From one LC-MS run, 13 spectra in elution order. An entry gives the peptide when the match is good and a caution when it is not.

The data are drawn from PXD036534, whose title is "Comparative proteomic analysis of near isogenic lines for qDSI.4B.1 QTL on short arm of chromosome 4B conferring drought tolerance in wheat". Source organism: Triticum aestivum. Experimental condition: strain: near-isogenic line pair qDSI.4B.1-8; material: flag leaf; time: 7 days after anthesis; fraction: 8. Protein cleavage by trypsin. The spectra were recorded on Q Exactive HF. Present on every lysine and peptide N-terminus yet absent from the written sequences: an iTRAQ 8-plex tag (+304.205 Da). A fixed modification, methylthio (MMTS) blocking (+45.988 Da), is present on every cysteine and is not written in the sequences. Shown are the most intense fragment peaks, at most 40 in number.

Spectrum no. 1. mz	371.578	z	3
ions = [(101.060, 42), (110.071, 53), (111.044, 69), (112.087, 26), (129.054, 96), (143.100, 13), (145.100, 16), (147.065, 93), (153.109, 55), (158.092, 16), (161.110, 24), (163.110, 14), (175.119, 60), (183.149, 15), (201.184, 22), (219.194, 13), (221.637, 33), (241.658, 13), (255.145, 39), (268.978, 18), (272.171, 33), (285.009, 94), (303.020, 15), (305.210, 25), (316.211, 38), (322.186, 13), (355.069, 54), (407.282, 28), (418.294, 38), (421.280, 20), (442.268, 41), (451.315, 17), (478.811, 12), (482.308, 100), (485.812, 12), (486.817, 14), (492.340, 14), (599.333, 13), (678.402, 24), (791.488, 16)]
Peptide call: LGRPLPR, low, 60%
Observed mass: 1111.712 Da
What each peak is: 112.087 is immonium R-NH3, 158.092 is y1-NH3, 175.119 is y1, 241.658 is y4^2, 255.145 is y2-NH3, 272.171 is y2, 305.210 is tag ion, 316.211 is b3^2, 418.294 is b1, 421.280 is b5^2, 482.308 is y4, 678.402 is y6-NH3

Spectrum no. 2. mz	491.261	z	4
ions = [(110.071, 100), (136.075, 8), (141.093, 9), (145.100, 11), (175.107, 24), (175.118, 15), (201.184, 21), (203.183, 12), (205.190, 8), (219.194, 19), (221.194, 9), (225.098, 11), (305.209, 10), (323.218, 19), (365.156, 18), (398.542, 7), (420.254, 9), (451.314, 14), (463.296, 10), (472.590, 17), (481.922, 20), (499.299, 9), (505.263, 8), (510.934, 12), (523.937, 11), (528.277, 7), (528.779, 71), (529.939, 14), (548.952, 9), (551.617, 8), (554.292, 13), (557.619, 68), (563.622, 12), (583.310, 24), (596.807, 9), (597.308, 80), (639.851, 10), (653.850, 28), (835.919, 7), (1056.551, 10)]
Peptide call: none found
Observed mass: 1961.015 Da

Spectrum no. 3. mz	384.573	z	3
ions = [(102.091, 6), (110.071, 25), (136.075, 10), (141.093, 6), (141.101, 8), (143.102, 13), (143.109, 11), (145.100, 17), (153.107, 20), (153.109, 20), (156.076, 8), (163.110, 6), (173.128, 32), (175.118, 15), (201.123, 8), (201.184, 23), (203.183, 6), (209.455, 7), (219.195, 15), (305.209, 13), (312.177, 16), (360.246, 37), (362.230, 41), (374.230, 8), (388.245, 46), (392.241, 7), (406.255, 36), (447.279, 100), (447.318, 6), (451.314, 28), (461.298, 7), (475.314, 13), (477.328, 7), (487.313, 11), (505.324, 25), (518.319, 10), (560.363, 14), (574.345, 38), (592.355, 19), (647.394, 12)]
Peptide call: not identified
Observed mass: 1150.697 Da

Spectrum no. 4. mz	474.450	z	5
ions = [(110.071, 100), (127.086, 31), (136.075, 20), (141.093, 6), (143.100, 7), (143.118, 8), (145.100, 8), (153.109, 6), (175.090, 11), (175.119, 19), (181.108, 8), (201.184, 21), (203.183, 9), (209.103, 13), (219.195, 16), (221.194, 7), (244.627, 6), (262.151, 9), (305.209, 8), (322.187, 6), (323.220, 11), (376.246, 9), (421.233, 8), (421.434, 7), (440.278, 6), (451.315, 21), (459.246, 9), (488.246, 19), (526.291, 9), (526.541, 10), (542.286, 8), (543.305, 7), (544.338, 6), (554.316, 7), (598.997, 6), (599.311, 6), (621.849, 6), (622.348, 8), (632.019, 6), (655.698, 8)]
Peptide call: no reliable match
Observed mass: 2367.214 Da

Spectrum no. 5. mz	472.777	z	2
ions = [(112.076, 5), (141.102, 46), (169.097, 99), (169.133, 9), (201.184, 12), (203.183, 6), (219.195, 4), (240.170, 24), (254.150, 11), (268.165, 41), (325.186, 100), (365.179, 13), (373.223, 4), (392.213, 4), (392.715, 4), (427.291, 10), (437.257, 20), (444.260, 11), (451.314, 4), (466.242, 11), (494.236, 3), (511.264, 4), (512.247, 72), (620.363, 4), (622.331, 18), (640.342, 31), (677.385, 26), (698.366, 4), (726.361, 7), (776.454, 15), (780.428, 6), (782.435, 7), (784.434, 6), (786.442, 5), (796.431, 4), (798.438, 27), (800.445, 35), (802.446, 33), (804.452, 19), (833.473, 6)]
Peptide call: unassigned
Observed mass: 943.539 Da

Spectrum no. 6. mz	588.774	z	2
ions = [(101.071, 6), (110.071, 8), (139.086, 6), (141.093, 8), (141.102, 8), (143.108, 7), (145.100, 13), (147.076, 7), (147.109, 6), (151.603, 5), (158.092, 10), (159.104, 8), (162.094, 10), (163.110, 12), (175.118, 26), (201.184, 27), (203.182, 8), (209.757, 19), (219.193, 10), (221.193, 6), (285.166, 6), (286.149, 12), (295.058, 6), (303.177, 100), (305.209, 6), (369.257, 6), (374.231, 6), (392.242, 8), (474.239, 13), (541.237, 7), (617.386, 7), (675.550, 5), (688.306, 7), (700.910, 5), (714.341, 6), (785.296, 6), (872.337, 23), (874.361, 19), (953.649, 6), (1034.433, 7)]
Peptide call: SCFADQR, medium, 75%
Observed mass: 1175.533 Da
What each peak is: 101.071 is immonium Q, 158.092 is y1-NH3, 175.118 is y1, 285.166 is y2-H2O, 286.149 is y2-NH3, 303.177 is y2, 305.209 is tag ion, 392.242 is b1, 541.237 is b2, 688.306 is b3, 785.296 is y6, 874.361 is b5

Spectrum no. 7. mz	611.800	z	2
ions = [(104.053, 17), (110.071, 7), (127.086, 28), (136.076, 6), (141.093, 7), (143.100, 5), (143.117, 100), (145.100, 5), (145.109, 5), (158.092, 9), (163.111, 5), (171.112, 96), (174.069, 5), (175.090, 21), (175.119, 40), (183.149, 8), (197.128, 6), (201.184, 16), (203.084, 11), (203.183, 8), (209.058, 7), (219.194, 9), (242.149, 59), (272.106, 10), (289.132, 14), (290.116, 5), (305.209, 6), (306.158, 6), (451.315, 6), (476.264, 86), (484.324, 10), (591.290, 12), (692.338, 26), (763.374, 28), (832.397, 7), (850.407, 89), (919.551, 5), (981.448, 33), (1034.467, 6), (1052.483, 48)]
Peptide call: not identified
Observed mass: 1221.585 Da

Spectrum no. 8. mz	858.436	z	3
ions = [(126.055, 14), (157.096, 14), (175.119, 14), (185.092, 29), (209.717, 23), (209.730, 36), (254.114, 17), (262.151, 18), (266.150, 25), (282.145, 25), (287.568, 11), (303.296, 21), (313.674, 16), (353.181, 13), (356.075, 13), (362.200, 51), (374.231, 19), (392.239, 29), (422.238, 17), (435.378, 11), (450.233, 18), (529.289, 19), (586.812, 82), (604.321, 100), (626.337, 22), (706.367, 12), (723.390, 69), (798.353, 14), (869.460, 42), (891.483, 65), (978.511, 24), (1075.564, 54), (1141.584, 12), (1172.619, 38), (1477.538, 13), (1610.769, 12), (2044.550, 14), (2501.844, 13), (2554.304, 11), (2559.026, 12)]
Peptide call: SPDPPAPSSSSSPPSPAPPPAWR, high, 99%
Calculated mass: 2572.2865 Da; Explained intensity: 72%; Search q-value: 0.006; Observed mass: 2572.286 Da
What each peak is: 157.096 is int PS-CO, 175.119 is y1, 185.092 is int PS, 266.150 is int PPA, 282.145 is int SPP, 313.674 is y5^2, 353.181 is int PAPS, 362.200 is y6^2, 392.239 is b1, 450.233 is int PPAPS, 529.289 is y4, 586.812 is y11^2, 604.321 is b3, 626.337 is y5, 706.367 is y6-NH3, 723.390 is y6, 869.460 is b6, 891.483 is y8, 978.511 is y9, 1075.564 is y10, 1172.619 is y11

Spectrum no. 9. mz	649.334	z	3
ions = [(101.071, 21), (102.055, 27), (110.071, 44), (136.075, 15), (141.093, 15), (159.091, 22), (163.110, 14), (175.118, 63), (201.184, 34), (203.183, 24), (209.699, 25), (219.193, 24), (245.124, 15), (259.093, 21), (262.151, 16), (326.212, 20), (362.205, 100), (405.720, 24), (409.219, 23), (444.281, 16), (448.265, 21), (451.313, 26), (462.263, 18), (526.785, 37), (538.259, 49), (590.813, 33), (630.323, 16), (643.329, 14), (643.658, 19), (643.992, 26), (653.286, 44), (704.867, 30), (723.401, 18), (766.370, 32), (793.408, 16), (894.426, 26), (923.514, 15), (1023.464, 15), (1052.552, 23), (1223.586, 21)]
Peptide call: M(ox)EQGQESNKDR, very low, 35%
Observed mass: 1944.980 Da
What each peak is: 101.071 is immonium Q, 102.055 is immonium E, 175.118 is y1, 462.263 is y5^2, 526.785 is y6^2, 590.813 is y7^2, 643.329 is precursor-H2O^3, 643.658 is precursor-NH3^3, 643.992 is precursor-NH3^3 M+1, 766.370 is b4, 894.426 is b5, 923.514 is y5, 1023.464 is b6, 1052.552 is y6

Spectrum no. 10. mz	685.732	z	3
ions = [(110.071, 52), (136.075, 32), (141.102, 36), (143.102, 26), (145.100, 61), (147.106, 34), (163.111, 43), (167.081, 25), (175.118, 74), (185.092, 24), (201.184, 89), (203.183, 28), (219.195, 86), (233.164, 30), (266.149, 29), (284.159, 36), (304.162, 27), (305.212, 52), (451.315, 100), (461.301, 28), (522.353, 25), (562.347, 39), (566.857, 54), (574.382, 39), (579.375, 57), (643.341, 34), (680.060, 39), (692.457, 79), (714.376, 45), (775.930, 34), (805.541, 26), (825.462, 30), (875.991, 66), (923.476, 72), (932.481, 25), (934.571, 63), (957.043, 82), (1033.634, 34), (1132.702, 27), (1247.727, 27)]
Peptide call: not identified
Observed mass: 2054.174 Da

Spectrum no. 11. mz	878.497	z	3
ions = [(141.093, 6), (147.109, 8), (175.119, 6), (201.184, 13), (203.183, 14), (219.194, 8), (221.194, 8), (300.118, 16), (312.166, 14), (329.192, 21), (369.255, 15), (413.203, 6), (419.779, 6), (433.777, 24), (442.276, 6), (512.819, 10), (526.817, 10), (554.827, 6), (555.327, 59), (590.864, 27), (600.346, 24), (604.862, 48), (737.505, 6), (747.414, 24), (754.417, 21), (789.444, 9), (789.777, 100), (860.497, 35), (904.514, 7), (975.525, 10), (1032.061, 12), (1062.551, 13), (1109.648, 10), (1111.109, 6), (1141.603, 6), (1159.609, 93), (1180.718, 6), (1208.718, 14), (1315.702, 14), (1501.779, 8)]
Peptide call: no confident match
Observed mass: 2632.469 Da

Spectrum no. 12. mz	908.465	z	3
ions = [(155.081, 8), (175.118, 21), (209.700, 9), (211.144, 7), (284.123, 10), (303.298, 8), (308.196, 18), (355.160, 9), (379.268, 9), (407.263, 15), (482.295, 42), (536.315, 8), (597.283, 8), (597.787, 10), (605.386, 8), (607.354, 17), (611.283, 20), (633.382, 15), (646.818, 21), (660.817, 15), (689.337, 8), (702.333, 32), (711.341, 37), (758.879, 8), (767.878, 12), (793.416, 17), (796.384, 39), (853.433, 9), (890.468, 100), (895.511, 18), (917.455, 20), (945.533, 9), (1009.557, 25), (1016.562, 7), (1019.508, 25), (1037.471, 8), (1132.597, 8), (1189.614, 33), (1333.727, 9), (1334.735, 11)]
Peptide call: unassigned
Observed mass: 2722.373 Da

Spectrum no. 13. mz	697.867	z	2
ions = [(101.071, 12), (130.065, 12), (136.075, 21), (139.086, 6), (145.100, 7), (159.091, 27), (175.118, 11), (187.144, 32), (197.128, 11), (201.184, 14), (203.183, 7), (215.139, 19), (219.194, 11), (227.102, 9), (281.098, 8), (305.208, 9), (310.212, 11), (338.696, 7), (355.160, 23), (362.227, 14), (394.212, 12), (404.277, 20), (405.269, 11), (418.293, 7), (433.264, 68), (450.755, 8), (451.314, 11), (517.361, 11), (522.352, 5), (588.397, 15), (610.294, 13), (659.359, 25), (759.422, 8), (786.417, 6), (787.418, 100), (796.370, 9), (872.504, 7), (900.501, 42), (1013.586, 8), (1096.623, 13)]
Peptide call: unidentified
Observed mass: 1393.719 Da